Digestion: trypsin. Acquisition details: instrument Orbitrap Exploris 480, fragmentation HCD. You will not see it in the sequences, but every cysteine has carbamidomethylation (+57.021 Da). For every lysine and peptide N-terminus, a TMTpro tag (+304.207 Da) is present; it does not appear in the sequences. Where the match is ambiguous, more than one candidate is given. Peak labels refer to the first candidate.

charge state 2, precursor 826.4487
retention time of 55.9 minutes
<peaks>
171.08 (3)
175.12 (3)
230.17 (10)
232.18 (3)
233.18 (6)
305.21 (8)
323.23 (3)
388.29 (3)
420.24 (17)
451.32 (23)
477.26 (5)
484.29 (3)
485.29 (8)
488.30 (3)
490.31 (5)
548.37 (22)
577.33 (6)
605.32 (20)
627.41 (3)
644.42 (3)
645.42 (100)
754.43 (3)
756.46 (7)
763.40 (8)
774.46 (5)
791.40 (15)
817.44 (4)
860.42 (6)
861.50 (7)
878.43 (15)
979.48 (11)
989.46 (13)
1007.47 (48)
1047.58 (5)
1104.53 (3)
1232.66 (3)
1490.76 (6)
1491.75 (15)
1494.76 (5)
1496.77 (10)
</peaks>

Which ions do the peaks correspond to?
305.21 (cleaved tag), 420.24 (b1), 451.32 (y1), 477.26 (b2), 548.37 (y2), 577.33 (a3), 605.32 (b3), 627.41 (y3-H2O), 645.42 (y3), 756.46 (y4-H2O), 763.40 (a4), 774.46 (y4), 791.40 (b4), 817.44 (precursor-H2O++), 860.42 (b5-H2O), 861.50 (y5), 878.43 (b5), 979.48 (a6), 989.46 (b6-H2O), 1007.47 (b6), 1047.58 (y6), 1104.53 (b7), 1232.66 (y8)

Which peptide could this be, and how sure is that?
N(deam)GQWSEPPK
Estimated confidence: 99%
Alternatives: -

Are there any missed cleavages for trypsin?
No, none.

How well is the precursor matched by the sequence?
We calculate m/z 826.4504, so the error is -2.1 ppm.